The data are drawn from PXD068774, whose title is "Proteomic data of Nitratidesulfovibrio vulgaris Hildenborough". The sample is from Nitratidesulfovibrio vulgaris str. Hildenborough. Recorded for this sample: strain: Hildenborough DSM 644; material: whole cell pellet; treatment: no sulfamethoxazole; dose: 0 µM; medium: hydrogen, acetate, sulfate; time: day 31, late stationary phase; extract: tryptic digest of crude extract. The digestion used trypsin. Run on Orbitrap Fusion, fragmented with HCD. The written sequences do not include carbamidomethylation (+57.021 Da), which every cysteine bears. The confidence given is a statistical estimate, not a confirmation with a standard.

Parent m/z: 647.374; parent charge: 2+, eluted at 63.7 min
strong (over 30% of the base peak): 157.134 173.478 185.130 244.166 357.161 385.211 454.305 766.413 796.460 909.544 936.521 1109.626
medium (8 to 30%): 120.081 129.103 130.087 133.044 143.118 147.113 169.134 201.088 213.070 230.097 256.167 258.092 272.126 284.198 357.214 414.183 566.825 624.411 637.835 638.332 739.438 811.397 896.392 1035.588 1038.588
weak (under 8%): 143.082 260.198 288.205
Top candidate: IAAELGDAVPLPK [near certain, 99%]
Matched intensity: 56%; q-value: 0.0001; Source protein: Adenine specific DNA methyltransferase, putative (DVU_2175, Q72A22); Location: 487-499; Precursor neutral mass: 1292.733 Da; Order not fixed by the main ion series: I1-A2, A8-V9, P10-L11
Fragment annotation:
129.103 → y1-H2O
130.087 → y1-NH3
143.082 → internal AA
147.113 → y1
157.134 → a2
185.130 → b2
201.088 → internal AE
244.166 → y2
256.167 → b3
272.126 → internal AAE
357.214 → a4
385.211 → b4
454.305 → y4
624.411 → y6
739.438 → y7
796.460 → y8
909.544 → y9
1038.588 → y10
1109.626 → y11
Looks chimeric with: CPVGINTGSFIK, charge 2, m/z 646.84; its peaks: b2 258.092, y2 260.198, b3 357.161, b4 414.183, y7 766.413, y9 936.521, y10 1035.588